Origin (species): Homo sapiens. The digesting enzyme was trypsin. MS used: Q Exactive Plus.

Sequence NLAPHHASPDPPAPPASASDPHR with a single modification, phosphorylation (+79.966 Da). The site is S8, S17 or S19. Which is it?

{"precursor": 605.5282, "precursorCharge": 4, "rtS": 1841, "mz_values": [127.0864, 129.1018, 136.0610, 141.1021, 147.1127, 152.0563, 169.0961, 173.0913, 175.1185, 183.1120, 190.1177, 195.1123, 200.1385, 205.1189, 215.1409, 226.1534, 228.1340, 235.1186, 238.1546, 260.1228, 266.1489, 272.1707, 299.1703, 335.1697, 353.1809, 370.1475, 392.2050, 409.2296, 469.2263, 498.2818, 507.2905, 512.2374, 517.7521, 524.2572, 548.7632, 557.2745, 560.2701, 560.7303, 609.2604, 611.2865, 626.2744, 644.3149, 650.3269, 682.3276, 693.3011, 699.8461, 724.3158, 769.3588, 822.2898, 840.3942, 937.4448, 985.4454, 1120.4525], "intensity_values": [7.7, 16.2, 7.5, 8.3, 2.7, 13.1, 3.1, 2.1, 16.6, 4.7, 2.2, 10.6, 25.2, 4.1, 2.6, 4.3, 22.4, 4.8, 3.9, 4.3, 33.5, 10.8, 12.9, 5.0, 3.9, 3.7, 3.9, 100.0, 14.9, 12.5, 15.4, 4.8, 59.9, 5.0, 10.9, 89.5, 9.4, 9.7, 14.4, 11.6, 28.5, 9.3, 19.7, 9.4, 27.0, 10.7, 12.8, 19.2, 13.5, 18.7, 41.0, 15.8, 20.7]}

ion(s): y10++ at 517.7521, b13++ at 693.3011 and y9 at 937.4448 | fits: S8 | does not fit: S17. y10++ at 517.7521, b13++ at 693.3011 and y9 at 937.4448: consistent with S8, not with S19. The site of modification is S8; the peptide is NLAPHHAS(ph)PDPPAPPASASDPHR.

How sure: near certain
Peak identities: 409.2296 = y3, 517.7521 = y10++, 937.4448 = y9, 266.1489 = internal PPA, 693.3011 = b13++, 200.1385 = a2, 228.1340 = b2, 1120.4525 = b10, 650.3269 = y13++, 769.3588 = y7, 840.3942 = y8, 175.1185 = y1, 469.2263 = y9++, 609.2604 = b11++, 299.1703 = b3, 611.2865 = y5, 195.1123 = internal PP, 560.7303 = b10++, 682.3276 = y6, 560.2701 = b11-H3PO4++, 644.3149 = b13-H3PO4++, 141.1021 = internal AP-CO, 524.2572 = y4, 235.1186 = internal PH, 205.1189 = y3++, 353.1809 = internal PPAS, 392.2050 = y3-NH3, 169.0961 = internal AP